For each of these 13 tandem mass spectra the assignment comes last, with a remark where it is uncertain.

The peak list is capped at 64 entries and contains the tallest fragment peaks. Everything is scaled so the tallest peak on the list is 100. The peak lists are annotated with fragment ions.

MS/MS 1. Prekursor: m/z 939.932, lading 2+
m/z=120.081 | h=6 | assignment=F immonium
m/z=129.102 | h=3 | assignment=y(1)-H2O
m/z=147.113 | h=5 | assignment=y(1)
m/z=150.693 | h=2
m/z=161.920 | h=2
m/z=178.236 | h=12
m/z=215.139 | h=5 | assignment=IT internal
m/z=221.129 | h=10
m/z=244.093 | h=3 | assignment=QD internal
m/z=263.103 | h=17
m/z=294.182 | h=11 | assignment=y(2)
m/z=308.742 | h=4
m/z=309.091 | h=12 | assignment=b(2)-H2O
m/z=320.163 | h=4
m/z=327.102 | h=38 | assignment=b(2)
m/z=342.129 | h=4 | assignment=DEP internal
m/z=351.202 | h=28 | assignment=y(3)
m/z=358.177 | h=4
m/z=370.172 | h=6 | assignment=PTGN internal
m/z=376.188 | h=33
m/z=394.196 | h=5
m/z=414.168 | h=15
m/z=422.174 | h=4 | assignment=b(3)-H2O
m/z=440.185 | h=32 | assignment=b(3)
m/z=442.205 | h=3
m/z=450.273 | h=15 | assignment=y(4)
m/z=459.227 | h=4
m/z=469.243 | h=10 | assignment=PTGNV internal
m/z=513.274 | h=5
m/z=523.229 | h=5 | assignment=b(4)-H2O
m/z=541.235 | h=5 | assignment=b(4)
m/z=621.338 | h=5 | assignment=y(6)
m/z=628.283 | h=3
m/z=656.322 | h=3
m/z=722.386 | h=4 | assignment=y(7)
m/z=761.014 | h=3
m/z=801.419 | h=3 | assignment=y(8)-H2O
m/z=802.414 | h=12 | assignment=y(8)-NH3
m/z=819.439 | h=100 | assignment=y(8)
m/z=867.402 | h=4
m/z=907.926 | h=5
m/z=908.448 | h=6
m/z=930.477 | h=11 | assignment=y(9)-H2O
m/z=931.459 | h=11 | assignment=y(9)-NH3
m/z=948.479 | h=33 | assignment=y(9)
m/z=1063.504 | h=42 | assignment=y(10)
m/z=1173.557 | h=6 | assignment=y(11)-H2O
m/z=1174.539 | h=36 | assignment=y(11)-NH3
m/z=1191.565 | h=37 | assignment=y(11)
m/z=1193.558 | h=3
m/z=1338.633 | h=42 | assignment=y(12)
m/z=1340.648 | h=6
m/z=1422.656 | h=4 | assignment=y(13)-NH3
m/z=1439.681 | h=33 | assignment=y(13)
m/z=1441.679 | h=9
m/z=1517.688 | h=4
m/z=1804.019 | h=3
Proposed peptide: M(+31.99)YITFQDEPTGNVGFK
Confidence: fairly confident, 90%
Calculated monoisotopic mass: 1877.8506 Da

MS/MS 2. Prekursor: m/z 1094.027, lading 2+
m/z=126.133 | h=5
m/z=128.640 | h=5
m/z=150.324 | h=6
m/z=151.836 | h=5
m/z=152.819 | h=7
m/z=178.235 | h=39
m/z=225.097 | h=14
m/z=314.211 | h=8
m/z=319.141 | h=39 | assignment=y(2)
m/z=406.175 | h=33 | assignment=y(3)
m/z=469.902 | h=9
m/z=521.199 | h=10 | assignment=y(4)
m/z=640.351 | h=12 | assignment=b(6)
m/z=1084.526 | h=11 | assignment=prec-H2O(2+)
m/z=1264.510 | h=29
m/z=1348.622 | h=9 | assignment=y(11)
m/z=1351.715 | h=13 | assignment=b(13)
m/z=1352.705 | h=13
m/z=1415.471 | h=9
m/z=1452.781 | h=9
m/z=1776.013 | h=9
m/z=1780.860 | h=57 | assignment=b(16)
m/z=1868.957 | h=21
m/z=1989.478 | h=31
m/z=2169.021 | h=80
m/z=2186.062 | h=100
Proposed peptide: QAANVRPTPGPVYQWDSHY via the M+1 peak
Confidence: fairly confident, 90%
Calculated monoisotopic mass: 2185.0341 Da
Source protein: NADH dehydrogenase [ubiquinone] 1 alpha subcomplex subunit 7 (LOC113502797, A0A7E5WHX8)

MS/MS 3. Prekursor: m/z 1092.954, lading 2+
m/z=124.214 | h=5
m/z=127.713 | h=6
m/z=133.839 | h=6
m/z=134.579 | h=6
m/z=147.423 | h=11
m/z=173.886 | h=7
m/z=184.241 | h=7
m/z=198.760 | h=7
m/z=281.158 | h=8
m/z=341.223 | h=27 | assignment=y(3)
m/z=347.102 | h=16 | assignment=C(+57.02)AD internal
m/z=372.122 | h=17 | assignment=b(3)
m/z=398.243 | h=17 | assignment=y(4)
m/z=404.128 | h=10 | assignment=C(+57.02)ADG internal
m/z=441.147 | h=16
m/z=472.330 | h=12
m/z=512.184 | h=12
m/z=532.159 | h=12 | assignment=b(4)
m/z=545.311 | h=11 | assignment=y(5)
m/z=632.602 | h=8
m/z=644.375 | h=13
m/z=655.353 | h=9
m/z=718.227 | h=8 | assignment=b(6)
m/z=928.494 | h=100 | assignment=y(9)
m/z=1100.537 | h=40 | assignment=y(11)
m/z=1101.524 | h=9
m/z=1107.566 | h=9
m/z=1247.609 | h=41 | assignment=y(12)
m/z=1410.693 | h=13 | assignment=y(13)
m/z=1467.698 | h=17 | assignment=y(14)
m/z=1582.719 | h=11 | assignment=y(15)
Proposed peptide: C(+39.99)EVC(+57.02)ADGYFGDPTGQFGPPK
Confidence: leaning, 70%

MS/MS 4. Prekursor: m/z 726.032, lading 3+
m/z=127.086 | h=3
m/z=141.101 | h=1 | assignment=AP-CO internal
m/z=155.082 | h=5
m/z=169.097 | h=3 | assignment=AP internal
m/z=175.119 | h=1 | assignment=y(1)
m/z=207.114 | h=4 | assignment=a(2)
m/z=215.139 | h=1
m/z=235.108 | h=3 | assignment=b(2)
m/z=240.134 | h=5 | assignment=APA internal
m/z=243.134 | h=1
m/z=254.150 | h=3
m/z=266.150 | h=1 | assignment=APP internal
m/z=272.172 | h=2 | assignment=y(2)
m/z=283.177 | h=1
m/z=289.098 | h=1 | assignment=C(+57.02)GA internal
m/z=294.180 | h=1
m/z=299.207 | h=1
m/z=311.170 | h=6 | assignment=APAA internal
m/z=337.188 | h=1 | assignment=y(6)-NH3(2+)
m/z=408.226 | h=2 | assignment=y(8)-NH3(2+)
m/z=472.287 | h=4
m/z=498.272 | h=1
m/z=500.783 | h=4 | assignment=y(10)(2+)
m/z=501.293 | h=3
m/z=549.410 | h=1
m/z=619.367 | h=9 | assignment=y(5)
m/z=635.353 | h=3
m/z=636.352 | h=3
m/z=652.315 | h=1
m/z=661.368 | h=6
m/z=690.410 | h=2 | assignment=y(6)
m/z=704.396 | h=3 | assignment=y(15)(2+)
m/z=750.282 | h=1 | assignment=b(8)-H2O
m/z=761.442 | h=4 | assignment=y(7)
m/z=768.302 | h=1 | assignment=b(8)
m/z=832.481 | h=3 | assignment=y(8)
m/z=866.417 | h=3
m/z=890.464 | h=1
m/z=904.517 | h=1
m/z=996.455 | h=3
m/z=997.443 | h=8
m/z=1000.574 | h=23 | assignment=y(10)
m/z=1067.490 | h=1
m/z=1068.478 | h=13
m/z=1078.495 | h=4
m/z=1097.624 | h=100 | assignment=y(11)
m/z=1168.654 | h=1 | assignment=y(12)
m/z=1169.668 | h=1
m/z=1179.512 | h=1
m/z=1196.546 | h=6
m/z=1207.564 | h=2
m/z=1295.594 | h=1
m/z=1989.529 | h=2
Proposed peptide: SFTSGC(+57.02)GAPAAAPPAAAAPHLPR via the M+1 peak
Confidence: confident, 99%
Calculated monoisotopic mass: 2174.0691 Da
Source protein: Eukaryotic translation initiation factor 4E transporter-like isoform X1 (LOC113502900, A0A7E5WID0)

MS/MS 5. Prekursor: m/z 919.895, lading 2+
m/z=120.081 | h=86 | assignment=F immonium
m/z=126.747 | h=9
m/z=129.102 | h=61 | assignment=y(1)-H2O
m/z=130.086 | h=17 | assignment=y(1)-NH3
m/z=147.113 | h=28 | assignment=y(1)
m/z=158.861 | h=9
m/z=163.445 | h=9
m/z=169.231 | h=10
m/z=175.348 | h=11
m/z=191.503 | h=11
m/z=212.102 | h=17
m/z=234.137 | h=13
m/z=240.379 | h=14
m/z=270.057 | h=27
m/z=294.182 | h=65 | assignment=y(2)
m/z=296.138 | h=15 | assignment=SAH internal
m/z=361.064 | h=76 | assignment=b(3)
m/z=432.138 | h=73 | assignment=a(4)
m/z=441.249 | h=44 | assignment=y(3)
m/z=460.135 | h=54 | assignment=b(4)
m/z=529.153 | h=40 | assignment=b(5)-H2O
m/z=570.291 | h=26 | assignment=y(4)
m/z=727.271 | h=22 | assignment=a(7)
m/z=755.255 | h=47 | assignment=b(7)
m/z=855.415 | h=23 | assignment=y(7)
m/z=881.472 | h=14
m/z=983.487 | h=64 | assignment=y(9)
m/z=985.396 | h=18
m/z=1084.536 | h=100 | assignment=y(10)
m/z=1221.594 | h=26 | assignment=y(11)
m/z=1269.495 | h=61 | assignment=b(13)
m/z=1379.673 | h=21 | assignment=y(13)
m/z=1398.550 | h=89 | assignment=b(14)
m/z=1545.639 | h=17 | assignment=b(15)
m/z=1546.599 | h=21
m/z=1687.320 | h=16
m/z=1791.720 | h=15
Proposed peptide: C(+39.99)C(+57.02)GVSAHTGAGLDEFFK
Confidence: leaning, 75%

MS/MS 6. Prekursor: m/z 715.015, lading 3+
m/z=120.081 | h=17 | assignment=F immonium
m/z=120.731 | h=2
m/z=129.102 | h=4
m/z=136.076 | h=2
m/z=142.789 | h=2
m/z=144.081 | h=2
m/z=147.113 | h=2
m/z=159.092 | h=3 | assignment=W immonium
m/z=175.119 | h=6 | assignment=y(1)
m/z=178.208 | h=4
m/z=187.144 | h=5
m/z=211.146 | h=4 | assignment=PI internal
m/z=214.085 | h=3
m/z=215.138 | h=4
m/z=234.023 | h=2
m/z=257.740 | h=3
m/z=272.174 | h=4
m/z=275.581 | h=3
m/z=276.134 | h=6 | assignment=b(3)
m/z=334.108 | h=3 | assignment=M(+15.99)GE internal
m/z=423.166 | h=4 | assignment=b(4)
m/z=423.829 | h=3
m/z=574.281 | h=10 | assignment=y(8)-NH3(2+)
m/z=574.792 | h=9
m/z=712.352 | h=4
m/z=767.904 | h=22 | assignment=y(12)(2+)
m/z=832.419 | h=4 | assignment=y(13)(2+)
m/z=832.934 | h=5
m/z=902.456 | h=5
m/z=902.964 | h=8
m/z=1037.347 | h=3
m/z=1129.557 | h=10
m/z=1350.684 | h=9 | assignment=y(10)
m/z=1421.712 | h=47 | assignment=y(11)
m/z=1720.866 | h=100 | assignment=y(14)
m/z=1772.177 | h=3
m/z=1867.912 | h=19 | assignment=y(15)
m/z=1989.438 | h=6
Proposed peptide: AGFM(+15.99)GEIASVW(+31.99)PIREFER
Confidence: doubtful, 35%

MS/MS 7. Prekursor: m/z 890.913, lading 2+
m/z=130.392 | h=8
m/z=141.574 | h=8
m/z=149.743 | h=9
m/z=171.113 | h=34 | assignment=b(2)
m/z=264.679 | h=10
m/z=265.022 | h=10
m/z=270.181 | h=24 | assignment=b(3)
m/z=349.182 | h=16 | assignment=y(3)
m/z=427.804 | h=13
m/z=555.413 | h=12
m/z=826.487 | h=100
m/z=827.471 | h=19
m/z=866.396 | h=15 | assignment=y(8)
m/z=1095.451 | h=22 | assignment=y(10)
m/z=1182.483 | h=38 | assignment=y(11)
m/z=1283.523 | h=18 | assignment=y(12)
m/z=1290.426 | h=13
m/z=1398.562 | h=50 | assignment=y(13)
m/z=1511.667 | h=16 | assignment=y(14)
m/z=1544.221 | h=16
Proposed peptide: VAVLDTSNDSSN(+0.98)LDSSR
Confidence: fairly confident, 85%
Calculated monoisotopic mass: 1779.8123 Da
Source protein: Protein 4.1 homolog isoform X1 (LOC113494423, A0A7E5VJS5)

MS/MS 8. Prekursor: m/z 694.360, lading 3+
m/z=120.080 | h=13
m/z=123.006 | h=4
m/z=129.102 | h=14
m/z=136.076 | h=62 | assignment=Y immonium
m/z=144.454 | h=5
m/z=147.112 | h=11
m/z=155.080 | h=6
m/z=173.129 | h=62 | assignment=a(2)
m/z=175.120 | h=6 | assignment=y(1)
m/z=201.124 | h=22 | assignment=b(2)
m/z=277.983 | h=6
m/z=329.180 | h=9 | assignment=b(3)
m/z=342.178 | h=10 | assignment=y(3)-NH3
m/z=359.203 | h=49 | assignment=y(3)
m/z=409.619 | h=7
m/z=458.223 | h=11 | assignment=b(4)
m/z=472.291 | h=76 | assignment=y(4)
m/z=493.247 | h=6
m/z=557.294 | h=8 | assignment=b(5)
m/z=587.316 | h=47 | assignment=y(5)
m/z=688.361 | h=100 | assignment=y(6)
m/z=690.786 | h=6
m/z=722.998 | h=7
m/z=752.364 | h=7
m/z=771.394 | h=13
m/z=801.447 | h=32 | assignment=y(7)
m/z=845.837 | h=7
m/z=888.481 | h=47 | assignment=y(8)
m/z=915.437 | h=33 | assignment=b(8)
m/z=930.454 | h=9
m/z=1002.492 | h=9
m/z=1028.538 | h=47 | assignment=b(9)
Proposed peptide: TVQEVKN(+0.98)DIYSLTDIPSR via the M+2 peak
Confidence: fairly confident, 90%
Calculated monoisotopic mass: 2078.0532 Da
Source protein: FAS-associated factor 1 isoform X1 (LOC113502954, A0A7E5WIJ1)

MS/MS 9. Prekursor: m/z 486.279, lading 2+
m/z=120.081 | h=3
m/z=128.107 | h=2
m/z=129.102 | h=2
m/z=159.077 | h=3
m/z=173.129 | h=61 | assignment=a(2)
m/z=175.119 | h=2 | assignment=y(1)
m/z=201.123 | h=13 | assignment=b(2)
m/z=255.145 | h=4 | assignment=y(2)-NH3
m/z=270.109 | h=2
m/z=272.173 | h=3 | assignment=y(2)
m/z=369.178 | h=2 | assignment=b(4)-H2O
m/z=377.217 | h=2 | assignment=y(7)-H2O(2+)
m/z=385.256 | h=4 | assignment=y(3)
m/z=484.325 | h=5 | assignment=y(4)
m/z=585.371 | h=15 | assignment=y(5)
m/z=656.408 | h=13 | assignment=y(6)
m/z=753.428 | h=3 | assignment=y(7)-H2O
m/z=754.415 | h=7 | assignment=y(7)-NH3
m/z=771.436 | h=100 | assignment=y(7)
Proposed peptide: TVN(+0.98)ATVLPR
Confidence: confident, 99%
Calculated monoisotopic mass: 970.5447 Da

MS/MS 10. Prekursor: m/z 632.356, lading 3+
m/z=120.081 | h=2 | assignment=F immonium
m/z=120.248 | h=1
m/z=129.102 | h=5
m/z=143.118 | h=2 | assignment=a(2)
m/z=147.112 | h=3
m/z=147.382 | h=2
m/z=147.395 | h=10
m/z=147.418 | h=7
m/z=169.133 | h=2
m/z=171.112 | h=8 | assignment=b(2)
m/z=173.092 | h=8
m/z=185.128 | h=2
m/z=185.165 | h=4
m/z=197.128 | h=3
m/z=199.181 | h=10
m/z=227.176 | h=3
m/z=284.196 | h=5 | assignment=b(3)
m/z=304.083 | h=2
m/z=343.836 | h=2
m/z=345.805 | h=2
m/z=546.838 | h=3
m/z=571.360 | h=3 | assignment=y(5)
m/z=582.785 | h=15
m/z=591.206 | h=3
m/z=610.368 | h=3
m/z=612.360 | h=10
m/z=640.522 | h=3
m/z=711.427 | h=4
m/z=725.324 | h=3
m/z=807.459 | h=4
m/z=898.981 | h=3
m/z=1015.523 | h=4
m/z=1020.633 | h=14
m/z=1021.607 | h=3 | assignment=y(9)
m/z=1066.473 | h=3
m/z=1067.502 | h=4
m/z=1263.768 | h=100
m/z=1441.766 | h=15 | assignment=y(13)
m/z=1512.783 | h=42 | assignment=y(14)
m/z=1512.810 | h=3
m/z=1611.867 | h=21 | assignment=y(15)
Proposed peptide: VALVAFN(+0.98)SAAHNKPSLVR
Confidence: doubtful, 35%
Other contenders: VALVAFNSAAHN(+0.98)KPSLVR [doubtful, 5%]
Same sequence; the site is what is uncertain.

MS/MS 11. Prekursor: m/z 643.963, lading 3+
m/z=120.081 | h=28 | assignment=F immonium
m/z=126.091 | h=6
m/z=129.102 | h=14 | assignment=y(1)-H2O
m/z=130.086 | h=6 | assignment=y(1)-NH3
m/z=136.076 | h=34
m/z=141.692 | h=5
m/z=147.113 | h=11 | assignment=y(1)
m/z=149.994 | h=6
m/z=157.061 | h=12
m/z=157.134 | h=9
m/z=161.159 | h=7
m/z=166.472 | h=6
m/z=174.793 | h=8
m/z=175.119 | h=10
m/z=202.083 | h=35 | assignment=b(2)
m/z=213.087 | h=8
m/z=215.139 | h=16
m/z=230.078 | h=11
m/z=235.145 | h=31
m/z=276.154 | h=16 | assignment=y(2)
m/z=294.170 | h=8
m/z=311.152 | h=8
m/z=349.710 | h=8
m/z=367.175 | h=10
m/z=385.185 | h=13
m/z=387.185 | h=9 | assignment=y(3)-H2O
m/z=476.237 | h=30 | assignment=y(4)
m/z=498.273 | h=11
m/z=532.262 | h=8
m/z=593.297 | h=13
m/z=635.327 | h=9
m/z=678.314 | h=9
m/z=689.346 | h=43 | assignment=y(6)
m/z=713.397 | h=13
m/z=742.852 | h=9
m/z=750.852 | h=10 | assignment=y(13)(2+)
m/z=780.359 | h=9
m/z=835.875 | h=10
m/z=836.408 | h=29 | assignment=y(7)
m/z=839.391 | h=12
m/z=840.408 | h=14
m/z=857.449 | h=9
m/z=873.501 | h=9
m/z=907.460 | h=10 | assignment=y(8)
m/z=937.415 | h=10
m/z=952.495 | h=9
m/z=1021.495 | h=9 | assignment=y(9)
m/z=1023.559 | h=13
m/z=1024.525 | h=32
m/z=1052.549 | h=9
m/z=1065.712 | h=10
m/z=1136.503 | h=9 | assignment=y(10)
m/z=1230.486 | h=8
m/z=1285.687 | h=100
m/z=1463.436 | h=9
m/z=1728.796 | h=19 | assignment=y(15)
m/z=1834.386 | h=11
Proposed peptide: SNPMHNLN(+0.98)NAFNVAEEK
Confidence: leaning, 65%
Other contenders: SNPMHN(+0.98)LNNAFNVAEEK [doubtful, 25%]; SNPMHNLNN(+0.98)AFNVAEEK [doubtful, 5%]
Same sequence; the site is what is uncertain.

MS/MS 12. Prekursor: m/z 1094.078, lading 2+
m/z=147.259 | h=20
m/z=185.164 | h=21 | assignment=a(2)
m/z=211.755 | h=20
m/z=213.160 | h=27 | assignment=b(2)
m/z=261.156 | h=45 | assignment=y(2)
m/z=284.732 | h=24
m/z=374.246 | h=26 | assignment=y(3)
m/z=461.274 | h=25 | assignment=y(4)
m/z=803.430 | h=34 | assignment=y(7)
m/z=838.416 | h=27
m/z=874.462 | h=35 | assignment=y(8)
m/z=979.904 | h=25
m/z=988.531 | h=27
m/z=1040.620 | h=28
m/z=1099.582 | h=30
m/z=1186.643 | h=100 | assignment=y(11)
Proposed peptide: VLTGDLDSSLAQLAN(+0.98)NLSINK
Confidence: tentative, 45%
Other contenders: VLTGDLDSSLAQLANN(+0.98)LSINK [tentative, 40%]
Same sequence; the site is what is uncertain.
Source protein: Phosphatidylinositol-binding clathrin assembly protein LAP isoform X1 (LOC113499322, A0A7E5W4X5)

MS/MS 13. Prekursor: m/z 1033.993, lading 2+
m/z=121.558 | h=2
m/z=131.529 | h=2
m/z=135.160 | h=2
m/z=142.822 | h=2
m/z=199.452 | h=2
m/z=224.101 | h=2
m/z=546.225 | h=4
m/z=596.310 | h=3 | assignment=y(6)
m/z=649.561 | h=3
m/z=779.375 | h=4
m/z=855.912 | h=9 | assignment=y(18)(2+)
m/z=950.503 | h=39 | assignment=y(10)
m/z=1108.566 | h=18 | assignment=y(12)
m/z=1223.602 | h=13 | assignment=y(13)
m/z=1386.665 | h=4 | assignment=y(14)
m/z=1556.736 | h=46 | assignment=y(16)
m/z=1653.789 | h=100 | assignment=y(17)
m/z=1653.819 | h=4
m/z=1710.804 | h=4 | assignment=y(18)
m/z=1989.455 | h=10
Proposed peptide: EGVAGPP(+15.99)GYDGTPGSLGPP(+15.99)GPR
Confidence: doubtful, 35%

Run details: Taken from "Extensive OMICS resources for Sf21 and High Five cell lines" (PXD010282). Species in the dataset: Spodoptera frugiperda and Trichoplusia ni. Cleaved with trypsin. Multiply charged fragments may be listed at their singly charged m/z, since the data were charge-deconvoluted.